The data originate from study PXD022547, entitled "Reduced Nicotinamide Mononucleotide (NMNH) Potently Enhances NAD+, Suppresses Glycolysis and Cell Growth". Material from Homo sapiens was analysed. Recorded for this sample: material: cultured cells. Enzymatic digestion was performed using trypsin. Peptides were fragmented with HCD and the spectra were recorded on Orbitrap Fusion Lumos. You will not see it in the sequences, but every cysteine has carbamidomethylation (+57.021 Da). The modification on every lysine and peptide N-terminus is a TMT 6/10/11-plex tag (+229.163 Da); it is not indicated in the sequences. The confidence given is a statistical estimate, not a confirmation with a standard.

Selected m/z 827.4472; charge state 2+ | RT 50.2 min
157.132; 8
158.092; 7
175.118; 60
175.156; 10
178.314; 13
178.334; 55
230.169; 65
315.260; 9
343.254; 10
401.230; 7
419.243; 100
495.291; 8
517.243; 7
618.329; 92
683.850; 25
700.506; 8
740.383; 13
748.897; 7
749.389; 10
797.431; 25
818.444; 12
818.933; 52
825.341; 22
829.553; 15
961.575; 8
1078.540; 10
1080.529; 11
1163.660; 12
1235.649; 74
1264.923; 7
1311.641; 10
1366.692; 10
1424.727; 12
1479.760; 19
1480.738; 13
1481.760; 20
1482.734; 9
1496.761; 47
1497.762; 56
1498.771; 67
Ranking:
  LKECMDMLR: 99%
Modified residues: only the fixed ones
Mass error: -1.2 ppm
Bond coverage: 7 of 8
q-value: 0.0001
From protein: Glutaminase kidney isoform, mitochondrial (GLS, O94925)
Order taken from the database: M5-D6
Peak annotations: 175.118 = y1; 419.243 = y3; 825.341 = y6; 1311.641 = y8; 343.254 = b1; 700.506 = b2; 829.553 = b3; 495.291 = b4^2+; 1235.649 = b6; 618.329 = b6^2+; 1366.692 = b7; 683.850 = b7^2+; 158.092 = y1-17; 401.230 = y3-18; 517.243 = y4-17; 315.260 = a1; 818.444 = precursor-18^2+; 818.933 = precursor-17^2+; 230.169 = cleaved tag